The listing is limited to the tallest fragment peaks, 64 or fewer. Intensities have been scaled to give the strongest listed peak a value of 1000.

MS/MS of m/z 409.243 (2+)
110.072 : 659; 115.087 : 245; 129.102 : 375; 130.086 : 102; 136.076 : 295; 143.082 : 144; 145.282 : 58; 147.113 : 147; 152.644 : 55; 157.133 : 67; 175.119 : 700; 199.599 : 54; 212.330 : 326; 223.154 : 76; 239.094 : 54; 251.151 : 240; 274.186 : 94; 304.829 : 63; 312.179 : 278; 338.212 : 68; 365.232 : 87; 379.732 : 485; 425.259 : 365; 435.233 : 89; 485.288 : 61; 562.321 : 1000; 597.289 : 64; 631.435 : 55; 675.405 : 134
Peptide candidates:
* AALHLHR [0.98]
Modifications: none
Elemental formula: C36H60N14O8
Calculated mass: 816.4719 Da
Intensity explained: 60%
Bond coverage: 5 of 6
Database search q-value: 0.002
Residues the ladder does not order: none
Annotation:
110.072 : 659 = H immonium; 115.087 : 245 = a2; 129.102 : 375 = ?; 130.086 : 102 = ?; 136.076 : 295 = ?; 143.082 : 144 = b2; 145.282 : 58 = ?; 147.113 : 147 = ?; 152.644 : 55 = ?; 157.133 : 67 = ?; 175.119 : 700 = y1; 199.599 : 54 = ?; 212.330 : 326 = ?; 223.154 : 76 = int(LH-CO); 239.094 : 54 = ?; 251.151 : 240 = int(LH); 274.186 : 94 = ?; 304.829 : 63 = ?; 312.179 : 278 = y2; 338.212 : 68 = ?; 365.232 : 87 = ?; 379.732 : 485 = ?; 425.259 : 365 = y3; 435.233 : 89 = ?; 485.288 : 61 = ?; 562.321 : 1000 = y4; 597.289 : 64 = ?; 631.435 : 55 = ?; 675.405 : 134 = y5

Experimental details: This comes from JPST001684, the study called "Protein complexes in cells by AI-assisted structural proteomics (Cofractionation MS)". Source organism: Bacillus subtilis subsp. subtilis str. 168. Conditions of this sample: strain: 168. Proteolysis: trypsin. The instrument was Q Exactive.